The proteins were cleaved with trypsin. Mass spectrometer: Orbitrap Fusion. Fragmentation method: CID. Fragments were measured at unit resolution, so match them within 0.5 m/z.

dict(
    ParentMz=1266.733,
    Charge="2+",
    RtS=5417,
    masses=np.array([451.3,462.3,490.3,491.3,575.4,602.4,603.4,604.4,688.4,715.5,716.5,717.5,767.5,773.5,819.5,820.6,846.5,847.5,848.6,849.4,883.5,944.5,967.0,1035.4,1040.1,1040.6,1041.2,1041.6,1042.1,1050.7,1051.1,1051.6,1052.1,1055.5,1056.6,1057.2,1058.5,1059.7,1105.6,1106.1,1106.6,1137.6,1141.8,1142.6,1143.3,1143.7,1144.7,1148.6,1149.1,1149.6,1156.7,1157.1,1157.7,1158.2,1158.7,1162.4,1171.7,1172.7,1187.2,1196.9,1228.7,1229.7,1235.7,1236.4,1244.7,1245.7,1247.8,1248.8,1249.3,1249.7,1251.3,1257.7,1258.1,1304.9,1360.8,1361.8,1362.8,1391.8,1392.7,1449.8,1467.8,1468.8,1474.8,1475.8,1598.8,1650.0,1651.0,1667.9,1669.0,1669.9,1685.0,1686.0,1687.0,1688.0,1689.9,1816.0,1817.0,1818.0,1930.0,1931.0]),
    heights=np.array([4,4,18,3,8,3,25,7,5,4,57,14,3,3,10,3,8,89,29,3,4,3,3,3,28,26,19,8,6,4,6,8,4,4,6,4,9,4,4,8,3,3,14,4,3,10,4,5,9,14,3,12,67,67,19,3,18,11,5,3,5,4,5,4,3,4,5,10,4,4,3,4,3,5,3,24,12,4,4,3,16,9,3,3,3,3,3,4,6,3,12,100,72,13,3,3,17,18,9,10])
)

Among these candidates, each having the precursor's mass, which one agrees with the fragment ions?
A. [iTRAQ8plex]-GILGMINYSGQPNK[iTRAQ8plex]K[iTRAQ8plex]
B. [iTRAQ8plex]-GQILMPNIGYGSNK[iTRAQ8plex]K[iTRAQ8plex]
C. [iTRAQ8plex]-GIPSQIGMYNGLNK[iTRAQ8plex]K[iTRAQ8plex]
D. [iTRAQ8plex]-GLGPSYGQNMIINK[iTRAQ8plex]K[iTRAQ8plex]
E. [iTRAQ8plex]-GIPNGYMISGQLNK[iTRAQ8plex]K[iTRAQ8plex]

B = [iTRAQ8plex]-GQILMPNIGYGSNK[iTRAQ8plex]K[iTRAQ8plex]. Per candidate, the matched b and y ions number 5 for A, 20 for B, 5 for C, 7 for D and 4 for E.

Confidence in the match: 99%
Assignments: 451.3 -> y1, 462.3 -> a2, 490.3 -> b2, 491.3 -> b2 isotope, 575.4 -> a3, 603.4 -> b3, 604.4 -> b3 isotope, 688.4 -> a4, 716.5 -> b4, 717.5 -> b4 isotope, 819.5 -> a5, 847.5 -> b5, 848.6 -> b5 isotope, 883.5 -> y2, 944.5 -> b6, 1040.6 -> b7-18, 1058.5 -> b7, 1059.7 -> b7 isotope, 1141.8 -> y5, 1142.6 -> y5 isotope, 1143.7 -> a8, 1171.7 -> b8, 1172.7 -> b8 isotope, 1228.7 -> b9, 1229.7 -> b9 isotope, 1304.9 -> y6, 1361.8 -> y7, 1362.8 -> y7 isotope, 1391.8 -> b10, 1392.7 -> b10 isotope, 1474.8 -> y8, 1475.8 -> y8 isotope, 1650.0 -> b13, 1651.0 -> b13 isotope, 1667.9 -> y10-18, 1669.0 -> y10-17, 1669.9 -> y10-17 isotope, 1686.0 -> y10, 1687.0 -> y10 isotope, 1817.0 -> y11, 1818.0 -> y11 isotope, 1930.0 -> y12, 1931.0 -> y12 isotope